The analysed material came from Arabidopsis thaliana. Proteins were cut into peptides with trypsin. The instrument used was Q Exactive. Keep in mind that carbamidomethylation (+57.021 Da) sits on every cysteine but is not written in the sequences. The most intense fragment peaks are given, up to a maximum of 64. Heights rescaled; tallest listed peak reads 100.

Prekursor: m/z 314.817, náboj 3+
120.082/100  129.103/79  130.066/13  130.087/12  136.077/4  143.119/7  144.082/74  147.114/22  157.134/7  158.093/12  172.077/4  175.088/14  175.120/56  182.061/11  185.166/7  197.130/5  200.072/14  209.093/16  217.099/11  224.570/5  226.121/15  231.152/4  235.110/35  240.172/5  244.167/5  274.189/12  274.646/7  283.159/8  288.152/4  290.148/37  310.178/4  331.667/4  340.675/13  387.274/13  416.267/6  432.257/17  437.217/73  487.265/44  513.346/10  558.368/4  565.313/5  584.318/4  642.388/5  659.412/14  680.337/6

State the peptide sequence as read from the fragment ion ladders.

The neutral mass calculated from the precursor m/z 314.817 and charge 3+ is 941.429 Da.

For the y series, read from the C-terminus and start from water plus a proton (19.018):
y1 175.120: +156.102 = R
y2 290.148: +115.028 = D
y3 437.217: +147.069 = F
y4 565.313: +128.096 = K
y5 680.337: +115.024 = D
MH+ exceeds the last y ion by 262.10, corresponding to a gap that could be D + F, or M + M

Reading, N- to C-terminus: [gap 262.10]DKFDR (unresolved stretches are given as masses).

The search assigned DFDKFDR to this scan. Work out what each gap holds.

DF accounts for the 262.10 gap (calc. 262.095).
Its calculated mass is 941.424 Da, and the precursor gives 941.429.

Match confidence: almost certain
Peaks accounted for:
ion	m/z
y1	175.12
y2	290.15
y3	437.22
y4	565.31
y4++	283.16
y5	680.34
y5++	340.68
y1-NH3	158.09
y4-NH3++	274.65
y5-H2O++	331.67
a2	235.11
imm F	120.08